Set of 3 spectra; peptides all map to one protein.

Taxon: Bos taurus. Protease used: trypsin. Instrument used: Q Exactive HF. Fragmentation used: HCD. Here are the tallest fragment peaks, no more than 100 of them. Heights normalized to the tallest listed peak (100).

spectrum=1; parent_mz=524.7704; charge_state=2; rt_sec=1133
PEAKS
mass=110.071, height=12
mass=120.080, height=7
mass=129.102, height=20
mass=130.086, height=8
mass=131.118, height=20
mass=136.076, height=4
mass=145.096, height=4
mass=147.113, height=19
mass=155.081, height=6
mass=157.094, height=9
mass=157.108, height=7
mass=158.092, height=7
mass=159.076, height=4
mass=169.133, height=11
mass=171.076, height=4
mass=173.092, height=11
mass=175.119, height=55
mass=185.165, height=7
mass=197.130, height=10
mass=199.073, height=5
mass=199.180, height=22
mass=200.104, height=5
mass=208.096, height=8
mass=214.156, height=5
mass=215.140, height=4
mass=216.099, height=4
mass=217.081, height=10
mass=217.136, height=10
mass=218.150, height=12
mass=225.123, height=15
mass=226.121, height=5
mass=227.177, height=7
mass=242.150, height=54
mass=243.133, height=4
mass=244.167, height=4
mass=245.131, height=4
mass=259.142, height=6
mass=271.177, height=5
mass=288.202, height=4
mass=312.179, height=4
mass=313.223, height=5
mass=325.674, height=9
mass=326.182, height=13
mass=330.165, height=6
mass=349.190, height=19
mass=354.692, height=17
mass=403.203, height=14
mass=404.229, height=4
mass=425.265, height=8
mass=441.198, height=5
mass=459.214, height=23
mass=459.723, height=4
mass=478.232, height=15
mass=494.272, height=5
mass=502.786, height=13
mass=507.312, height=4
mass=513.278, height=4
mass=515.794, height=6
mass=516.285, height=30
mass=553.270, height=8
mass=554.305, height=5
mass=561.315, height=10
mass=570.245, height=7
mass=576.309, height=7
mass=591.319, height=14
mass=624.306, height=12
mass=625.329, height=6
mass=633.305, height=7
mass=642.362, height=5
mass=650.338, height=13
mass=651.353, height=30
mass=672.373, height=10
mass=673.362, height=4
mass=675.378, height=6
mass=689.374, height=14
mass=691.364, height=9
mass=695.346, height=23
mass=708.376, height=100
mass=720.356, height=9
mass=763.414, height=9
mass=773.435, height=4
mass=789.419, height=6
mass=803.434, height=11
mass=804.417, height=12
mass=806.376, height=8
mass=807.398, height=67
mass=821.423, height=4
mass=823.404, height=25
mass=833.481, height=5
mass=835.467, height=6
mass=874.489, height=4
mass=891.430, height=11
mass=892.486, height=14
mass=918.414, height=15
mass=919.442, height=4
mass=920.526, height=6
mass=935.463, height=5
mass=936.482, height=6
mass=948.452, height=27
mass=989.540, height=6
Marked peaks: y1 +K (147.113), y2 +A (218.150), y3 +M (349.190), y4 +E (478.232), y5 +I (591.319), y6 +E (720.356), y7 +S (807.398), b2 +LQ (242.150), y1-H2O (129.102), y1-NH3 (130.086), y8-NH3 (918.414), b2-NH3 (225.123), b4-NH3 (441.198), a2 (214.156), int. SEI (330.165)
Proposed peptide: LQSEIEMAK (prob. 99%)

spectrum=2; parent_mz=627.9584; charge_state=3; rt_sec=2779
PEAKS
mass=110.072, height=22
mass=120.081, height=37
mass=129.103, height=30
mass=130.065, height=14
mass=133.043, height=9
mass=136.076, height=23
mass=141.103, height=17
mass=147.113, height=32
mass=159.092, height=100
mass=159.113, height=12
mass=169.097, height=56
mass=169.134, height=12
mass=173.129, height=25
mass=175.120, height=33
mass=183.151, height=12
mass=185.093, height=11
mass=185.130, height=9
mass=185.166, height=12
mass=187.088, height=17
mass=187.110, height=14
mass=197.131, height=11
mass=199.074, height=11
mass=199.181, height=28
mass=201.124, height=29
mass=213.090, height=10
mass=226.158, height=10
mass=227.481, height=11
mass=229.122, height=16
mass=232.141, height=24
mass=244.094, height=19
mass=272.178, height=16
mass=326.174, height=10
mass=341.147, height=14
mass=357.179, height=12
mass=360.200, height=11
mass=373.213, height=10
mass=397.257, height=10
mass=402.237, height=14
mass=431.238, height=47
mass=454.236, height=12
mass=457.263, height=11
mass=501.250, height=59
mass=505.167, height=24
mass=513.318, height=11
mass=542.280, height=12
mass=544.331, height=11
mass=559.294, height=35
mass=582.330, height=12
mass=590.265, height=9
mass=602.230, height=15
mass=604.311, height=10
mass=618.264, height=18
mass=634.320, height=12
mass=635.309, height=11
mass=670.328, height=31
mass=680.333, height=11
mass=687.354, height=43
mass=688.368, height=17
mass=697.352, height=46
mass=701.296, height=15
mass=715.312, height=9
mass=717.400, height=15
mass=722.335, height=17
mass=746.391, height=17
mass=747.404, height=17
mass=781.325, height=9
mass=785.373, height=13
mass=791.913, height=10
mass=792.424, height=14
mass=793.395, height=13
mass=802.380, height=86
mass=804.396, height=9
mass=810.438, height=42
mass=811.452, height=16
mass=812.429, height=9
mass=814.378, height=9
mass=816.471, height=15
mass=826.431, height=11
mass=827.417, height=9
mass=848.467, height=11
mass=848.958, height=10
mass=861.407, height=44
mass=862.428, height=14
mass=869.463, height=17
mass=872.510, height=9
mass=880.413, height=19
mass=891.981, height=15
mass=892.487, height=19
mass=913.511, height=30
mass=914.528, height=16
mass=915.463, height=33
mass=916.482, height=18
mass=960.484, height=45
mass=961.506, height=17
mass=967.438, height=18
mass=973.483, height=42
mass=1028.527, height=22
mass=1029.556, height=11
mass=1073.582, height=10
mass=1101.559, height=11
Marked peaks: y1 +R (175.120), y2 +G (232.141), y3 +Q (360.200), y4 +A (431.238), y5 +Q (559.294), y6 +Q (687.354), y7 +D (802.380), y8 +L (915.463), y9 +W (1101.559), y14++ (861.407), b4 (505.167), b5 +L (618.264), b6 +Y (781.325), y6-NH3 (670.328), y9-H2O++ (542.280), y11-H2O++ (680.333), a1 (133.043), a5 (590.265), int. NEL (357.179), immonium Y (136.076), immonium W (159.092)
Proposed peptide: C[Carbamidomethyl]TNELYWLDQQAQGR (prob. 99%)

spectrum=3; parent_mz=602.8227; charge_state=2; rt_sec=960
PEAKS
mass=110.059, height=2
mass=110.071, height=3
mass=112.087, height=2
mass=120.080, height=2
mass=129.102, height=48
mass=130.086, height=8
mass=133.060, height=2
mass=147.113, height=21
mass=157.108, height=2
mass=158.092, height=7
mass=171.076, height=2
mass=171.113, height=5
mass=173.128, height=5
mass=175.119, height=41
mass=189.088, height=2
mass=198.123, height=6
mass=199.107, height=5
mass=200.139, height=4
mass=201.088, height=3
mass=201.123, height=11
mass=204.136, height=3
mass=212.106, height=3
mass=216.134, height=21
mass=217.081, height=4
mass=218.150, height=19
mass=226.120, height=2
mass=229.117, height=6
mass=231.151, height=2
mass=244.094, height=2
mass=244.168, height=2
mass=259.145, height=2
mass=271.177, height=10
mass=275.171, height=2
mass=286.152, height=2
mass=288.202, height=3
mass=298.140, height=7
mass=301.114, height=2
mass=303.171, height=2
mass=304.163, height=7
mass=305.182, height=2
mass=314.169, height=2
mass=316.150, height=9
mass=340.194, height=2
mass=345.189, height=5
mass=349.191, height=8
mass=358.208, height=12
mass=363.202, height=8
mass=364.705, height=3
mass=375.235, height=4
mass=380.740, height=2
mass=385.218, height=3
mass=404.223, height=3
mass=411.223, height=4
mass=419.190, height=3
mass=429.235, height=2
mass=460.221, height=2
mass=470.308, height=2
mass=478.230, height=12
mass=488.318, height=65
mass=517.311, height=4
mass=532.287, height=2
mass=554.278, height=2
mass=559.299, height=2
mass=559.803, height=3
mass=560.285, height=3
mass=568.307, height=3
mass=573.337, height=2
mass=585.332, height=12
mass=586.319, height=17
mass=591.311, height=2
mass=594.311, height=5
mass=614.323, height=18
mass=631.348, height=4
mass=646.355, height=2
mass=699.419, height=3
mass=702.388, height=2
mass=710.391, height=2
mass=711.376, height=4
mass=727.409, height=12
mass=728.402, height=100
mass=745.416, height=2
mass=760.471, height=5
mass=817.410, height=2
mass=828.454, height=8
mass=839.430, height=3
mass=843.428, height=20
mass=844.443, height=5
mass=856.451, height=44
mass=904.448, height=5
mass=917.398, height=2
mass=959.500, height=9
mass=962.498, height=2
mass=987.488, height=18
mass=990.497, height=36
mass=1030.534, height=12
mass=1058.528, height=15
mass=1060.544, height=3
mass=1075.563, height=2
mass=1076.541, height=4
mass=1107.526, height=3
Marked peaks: y1 +K (147.113), y2 +A (218.150), y3 +M (349.191), y4 +E (478.230), y5 +I (591.311), b5 (614.323), b6 +I (727.409), b7 +E (856.451), b8 +M (987.488), b9 +A (1058.528), y1-H2O (129.102), y1-NH3 (130.086), y2-H2O (200.139), y2-NH3 (201.123), y4-H2O (460.221), y9-H2O (1030.534), b6-NH3 (710.391), b7-NH3 (839.430), a6 (699.419), a7 (828.454), a8 (959.500), precursor-NH3++ (594.311), immonium R-NH3 (112.087)
Proposed peptide: RLQSEIEMAK (prob. 99%)

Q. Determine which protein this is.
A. Periplakin (PPL, F1N2K8).